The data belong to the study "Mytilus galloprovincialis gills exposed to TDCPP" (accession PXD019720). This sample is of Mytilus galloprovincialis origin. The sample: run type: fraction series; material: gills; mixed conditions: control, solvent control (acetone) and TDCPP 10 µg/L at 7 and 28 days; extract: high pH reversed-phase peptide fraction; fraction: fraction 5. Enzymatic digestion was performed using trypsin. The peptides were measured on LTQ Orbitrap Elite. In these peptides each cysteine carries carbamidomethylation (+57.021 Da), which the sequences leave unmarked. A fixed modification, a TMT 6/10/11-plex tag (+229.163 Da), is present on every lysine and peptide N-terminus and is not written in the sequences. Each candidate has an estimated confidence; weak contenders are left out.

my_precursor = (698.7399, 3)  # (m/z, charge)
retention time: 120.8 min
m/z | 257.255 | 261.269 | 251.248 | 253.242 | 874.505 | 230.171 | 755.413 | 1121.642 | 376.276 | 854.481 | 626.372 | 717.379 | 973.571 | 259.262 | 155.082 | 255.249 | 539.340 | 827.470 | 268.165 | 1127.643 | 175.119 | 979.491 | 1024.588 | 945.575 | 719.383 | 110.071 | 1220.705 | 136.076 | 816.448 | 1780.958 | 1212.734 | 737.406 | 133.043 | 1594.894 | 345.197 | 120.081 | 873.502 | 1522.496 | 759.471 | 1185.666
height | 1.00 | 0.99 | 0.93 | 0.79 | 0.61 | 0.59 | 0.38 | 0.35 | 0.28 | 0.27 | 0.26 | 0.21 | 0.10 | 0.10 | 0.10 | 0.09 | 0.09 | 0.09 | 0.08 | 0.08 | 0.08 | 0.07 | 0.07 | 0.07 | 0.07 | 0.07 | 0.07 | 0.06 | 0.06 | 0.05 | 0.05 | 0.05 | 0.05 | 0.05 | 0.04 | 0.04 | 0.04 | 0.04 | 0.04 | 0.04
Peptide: GKDDVPGLVESYK
Match confidence: almost certain
Chemical formula: C86[13C]12H159N18[15N]3O28
Monoisotopic mass: 2093.1977 Da
Mass error: +0.1 ppm
Bond coverage: 10 of 12
Protein's organism: Mytilus galloprovincialis
Precursor neutral mass: 2093.198 Da
Order taken from the database: G1-D3
Labelled peaks: b4 874.51, intact tag 230.17, y4 755.41, y8 1121.64, y1 376.28, y5 854.48, y3 626.37, y11-NH3(2+) 717.38, b5 973.57, y2 539.34, int PGL 268.17, b7 1127.64, y7 1024.59, a5 945.58, y9 1220.71, imm Y 136.08, y4-H2O 737.41, b3 759.47